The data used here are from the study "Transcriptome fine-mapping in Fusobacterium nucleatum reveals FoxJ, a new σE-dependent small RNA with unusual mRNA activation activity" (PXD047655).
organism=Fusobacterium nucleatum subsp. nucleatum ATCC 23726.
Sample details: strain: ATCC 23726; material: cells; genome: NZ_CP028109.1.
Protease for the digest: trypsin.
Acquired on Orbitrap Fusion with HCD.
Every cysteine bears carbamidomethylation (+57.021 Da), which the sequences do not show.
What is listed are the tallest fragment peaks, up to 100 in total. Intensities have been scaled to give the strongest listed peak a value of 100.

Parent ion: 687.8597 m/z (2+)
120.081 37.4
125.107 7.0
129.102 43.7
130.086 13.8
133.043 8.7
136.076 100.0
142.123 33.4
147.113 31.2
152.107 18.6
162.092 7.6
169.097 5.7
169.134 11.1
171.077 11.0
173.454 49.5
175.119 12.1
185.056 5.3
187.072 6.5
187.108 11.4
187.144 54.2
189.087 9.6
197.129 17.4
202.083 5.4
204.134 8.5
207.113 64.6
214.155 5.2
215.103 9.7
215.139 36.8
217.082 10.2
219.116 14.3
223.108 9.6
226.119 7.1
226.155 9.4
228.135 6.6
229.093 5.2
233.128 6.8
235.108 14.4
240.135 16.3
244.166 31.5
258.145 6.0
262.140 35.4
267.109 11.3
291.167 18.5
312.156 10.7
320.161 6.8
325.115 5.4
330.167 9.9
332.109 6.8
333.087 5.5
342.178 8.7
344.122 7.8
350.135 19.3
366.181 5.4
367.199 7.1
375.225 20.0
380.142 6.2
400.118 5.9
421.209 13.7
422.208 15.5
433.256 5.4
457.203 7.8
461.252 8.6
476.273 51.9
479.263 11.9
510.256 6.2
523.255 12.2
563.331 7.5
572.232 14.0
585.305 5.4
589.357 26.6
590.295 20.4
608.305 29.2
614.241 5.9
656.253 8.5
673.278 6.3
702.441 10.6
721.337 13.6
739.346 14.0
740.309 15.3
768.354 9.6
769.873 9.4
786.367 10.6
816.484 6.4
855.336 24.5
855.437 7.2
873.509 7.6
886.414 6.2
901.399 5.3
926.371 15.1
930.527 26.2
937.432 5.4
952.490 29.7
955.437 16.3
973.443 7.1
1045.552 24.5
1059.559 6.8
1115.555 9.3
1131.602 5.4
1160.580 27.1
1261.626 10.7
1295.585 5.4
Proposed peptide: LTDDGGNLLTLDK
Probability: 99%
Modified residues: none
Molecular formula: C58H99N15O23
Monoisotopic mass: 1373.7038 Da
Mass error: +0.7 ppm
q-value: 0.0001
Protein match: BD-FAE-like domain-containing protein (HMPREF0397_0259, D5RAM4)
Position in protein: 306-318
Residues whose order the peaks leave open: none
Peak identities:
- y1-H2O, 129.102
- y1-NH3, 130.086
- y1, 147.113
- a2, 187.144
- b2-H2O, 197.129
- b2, 215.139
- GGN internal, 229.093
- y2, 262.140
- b3-H2O, 312.156
- b3, 330.167
- TDD internal, 332.109
- GGNL internal, 342.178
- DGGN internal, 344.122
- y3, 375.225
- y4, 476.273
- y5, 589.357
- b7-NH3, 656.253
- b7, 673.278
- y6, 702.441
- b8-H2O, 768.354
- b8, 786.367
- y7, 816.484
- y8, 873.509
- y9, 930.527
- y10, 1045.552
- y11, 1160.580
- y12, 1261.626
Probable co-eluting peptide: EIVHEMFSYADGCTMSGK, 3+, precursor 687.96. Ions: y2 204.134, y3 291.167, y4 422.208, b4 479.263, y5 523.255, b5 608.305, b6 739.346, y7 740.309, y8 855.336, b7 886.414, y9 926.371, b8 973.443